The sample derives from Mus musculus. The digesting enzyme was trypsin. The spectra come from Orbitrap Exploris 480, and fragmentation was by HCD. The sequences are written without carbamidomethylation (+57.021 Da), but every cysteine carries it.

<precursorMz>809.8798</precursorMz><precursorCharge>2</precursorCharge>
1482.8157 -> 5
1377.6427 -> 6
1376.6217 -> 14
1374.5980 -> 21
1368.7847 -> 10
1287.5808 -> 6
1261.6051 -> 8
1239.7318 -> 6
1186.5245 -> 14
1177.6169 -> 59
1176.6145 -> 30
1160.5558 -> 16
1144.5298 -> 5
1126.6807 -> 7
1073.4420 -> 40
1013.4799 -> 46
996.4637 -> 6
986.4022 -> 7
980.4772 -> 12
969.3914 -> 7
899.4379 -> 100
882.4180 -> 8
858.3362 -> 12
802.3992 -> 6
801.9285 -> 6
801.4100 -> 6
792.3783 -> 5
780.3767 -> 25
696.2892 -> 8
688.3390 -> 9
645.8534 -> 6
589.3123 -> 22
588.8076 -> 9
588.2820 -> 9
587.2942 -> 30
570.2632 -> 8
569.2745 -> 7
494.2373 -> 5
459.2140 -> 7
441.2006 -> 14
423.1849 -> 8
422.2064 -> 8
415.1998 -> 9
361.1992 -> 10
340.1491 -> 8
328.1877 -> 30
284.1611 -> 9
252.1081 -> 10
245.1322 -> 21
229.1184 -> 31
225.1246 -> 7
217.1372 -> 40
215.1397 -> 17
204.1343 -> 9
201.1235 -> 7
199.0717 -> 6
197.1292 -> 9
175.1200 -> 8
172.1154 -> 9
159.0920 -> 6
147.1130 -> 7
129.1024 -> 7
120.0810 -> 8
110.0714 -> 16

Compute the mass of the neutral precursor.
It comes to 1617.745 Da, via (m/z − 1.00728) × 2.

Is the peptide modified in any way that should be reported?
No modifications to list.

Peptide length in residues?
13 residues long.

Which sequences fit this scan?
ELDTFNPNTPEWR 99%

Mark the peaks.
899.44 (y7), 1013.48 (y8), 587.29 (y4), 215.14 (a2), 1160.56 (y9), 1376.62 (y11), 441.20 (b4-18), 361.20 (y2), 688.34 (y5), 1261.61 (y10), 882.42 (y7-17), 340.15 (b3-18), 120.08 (immonium F), 175.12 (y1), 570.26 (y4-17), 225.12 (b2-18), 459.21 (b4), 569.27 (y4-18), 802.40 (y6), 996.46 (y8-17), 159.09 (immonium W)
Further peaks fit a co-eluting peptide: MLSTLSQCEFSMGK (2+, m/z 809.87): 147.11 (y1), 204.13 (y2), 245.13 (b2), 422.21 (y4), 1073.44 (y9), 1186.52 (y10), 1287.58 (y11), 1374.60 (y12)